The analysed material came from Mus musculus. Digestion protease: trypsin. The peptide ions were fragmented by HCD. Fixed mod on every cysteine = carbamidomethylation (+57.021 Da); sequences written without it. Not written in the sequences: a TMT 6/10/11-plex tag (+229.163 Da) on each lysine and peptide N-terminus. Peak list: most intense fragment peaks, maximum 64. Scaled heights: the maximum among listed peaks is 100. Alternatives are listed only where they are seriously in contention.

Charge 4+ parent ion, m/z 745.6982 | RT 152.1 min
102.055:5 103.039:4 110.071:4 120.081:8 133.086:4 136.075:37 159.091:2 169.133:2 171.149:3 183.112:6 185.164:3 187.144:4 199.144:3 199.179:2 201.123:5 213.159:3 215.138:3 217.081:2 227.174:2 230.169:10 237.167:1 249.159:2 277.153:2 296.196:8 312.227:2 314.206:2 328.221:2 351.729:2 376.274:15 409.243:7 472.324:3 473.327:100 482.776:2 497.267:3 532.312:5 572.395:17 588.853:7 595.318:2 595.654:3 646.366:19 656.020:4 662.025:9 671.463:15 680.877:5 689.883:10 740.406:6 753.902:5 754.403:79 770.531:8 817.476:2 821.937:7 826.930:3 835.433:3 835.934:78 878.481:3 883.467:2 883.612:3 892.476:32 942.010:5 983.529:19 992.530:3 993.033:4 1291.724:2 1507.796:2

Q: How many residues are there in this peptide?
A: Number of residues: 20.

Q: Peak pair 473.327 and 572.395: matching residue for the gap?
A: That is a gap of 99.068, so it matches valine (V) (residue mass 99.068).

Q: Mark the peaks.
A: y1 = 376.274, y2 = 473.327, y2++ = 237.167, y3 = 572.395, y4 = 671.463, y5 = 770.531, y6 = 883.612, b2++ = 351.729, b3 = 817.476, b3++ = 409.243, b4++ = 482.776, b5++ = 532.312, b6++ = 588.853, b7 = 1291.724, b7++ = 646.366, b8++ = 689.883, b9 = 1507.796, b9++ = 754.403, b10++ = 835.934, b11++ = 892.476, b12++ = 942.010, b13++ = 992.530, b8-H2O++ = 680.877, b10-H2O++ = 826.930, b11-H2O++ = 883.467, b13-H2O++ = 983.529, int. VV-CO = 171.149, int. VT-H2O = 183.112, int. VL-CO = 185.164, int. TL-CO = 187.144, int. VV = 199.144, int. LL-CO = 199.179, int. VT = 201.123, int. VL = 213.159, int. TL = 215.138, int. SE = 217.081, int. LL = 227.174, int. YL-CO = 249.159, int. YL = 277.153, int. VVP = 296.196, int. LVV = 312.227, int. LVT = 314.206, int. TLL = 328.221, immonium E = 102.055, immonium F = 120.081, immonium Y = 136.075, whole tag = 230.169, b13++ isotope = 993.033

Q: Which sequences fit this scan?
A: KDDFVLDSEYLVTLLVVVPK (prob. 90%)

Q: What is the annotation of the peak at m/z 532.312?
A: Peak m/z 532.312 -> b5++: the first 5 residues (KDDFV), charge 2+.

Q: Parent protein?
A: V-type proton ATPase subunit C 1 (Atp6v1c1, Q9Z1G3), residues 172 to 191.

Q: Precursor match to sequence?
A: Error in ppm: +2.8 (calculated m/z 745.6961).